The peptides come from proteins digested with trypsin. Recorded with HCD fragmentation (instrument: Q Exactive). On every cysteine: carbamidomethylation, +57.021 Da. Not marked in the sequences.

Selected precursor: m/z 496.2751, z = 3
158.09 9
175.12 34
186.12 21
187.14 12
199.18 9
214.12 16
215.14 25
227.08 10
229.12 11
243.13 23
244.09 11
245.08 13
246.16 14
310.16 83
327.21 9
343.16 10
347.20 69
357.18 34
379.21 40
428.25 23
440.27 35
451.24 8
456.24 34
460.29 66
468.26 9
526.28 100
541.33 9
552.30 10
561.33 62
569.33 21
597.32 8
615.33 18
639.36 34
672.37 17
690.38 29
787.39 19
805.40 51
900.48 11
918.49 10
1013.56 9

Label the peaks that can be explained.
y1 +R (175.12), y2 +A (246.16), y3 +T (347.20), y4 +L (460.29), y5 +T (561.33), y6 +E (690.38), y7 +D (805.40), y8 +L (918.49), b2 +LE (243.13), b3 +N (357.18), b4 +V (456.24), b5 +L (569.33), y1-NH3 (158.09), y6-H2O (672.37), y7-H2O (787.39), y8-H2O (900.48), y8-NH3 2+ (451.24), y9-H2O (1013.56), b5-NH3 (552.30), a2 (215.14), a4 (428.25), a5 (541.33), int NV-CO (186.12), int NV (214.12), int EN (244.09), int DE (245.08), int ENV (343.16)

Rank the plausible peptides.
LENVLLDETLTAR
How sure: confident

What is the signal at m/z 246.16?
Peak at m/z 246.16, assigned y2: the last 2 residues (AR), charge 1+.